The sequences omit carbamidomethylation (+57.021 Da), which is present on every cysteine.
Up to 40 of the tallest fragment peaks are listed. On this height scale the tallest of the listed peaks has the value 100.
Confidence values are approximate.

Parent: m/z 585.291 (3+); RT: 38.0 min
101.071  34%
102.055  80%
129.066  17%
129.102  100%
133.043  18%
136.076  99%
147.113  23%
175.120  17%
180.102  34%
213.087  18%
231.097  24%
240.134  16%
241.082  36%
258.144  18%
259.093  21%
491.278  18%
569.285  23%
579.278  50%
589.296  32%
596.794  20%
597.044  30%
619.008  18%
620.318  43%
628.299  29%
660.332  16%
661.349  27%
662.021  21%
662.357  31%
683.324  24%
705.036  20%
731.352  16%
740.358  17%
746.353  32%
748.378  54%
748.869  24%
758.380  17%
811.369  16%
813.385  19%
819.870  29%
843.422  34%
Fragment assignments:
y1 147.113
y4 491.278
y5 620.318
y6 748.378
y11(2+) 628.299
y13(2+) 748.869
y14(2+) 813.385
b2 258.144
b8 843.422
y1-H2O 129.102
y6-NH3 731.352
y13-NH3(2+) 740.358
b2-H2O 240.134
imm(Q) 101.071
imm(E) 102.055
imm(Y) 136.076
Ranking:
* KEQLGTEGYQEMGRK (prob. 99%)
Modified residues: none
Elemental formula: C73H120N22O26S
Calculated monoisotopic mass: 1752.8465 Da
Explained intensity: 51%
Cleavages seen: 8 of 14
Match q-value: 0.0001
Stretches of unproven order: Q3-L4, G5-G8, M12-R14

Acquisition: Sample conditions: material: tempeh; extract: SDS lysate, S-Trap tryptic peptides. Enzyme used for proteolysis: trypsin. Acquisition: HCD on Orbitrap Exploris 480.